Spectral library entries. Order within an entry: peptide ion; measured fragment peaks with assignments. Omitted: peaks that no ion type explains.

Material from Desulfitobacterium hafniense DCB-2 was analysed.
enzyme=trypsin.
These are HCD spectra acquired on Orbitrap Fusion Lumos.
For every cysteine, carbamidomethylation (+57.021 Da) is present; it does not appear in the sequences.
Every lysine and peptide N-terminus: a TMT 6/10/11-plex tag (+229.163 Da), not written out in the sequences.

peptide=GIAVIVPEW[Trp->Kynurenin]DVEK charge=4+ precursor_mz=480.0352
102.055	18	imm. E
169.134	14	internal VP-CO
185.166	44	internal VI-CO
197.129	18	internal VP
199.109	262	internal PE-CO
213.161	16	internal VI
227.104	224	internal PE
230.171	133	whole tag
244.159	29	y2-H2O++
259.198	11	a1
287.193	73	b1
302.115	32	internal EW[Trp->Kynurenin]-H2O
306.110	22	internal W[Trp->Kynurenin]D
320.126	11	internal EW[Trp->Kynurenin]
372.283	96	a2
376.278	351	y1
400.278	240	b2
417.143	26	internal EW[Trp->Kynurenin]D-H2O
417.179	71	internal PEW[Trp->Kynurenin]
435.153	19	internal EW[Trp->Kynurenin]D
443.321	75	a3
471.316	800	b3
487.311	84	y2-H2O
505.321	553	y2
532.207	175	internal PEW[Trp->Kynurenin]D
542.390	146	a4
559.293	12	y7-H2O++
568.299	35	y7++
570.384	999	b4
604.390	237	y3
631.275	29	internal PEW[Trp->Kynurenin]DV
655.474	45	a5
683.469	460	b5
701.407	14	y4-H2O
719.417	227	y4
782.538	58	b6
891.482	17	y5-H2O
892.469	42	y5-NH3
909.492	145	y5
1020.525	22	y6-H2O
1038.535	67	y6
1135.589	12	y7
Est. probability: 0.90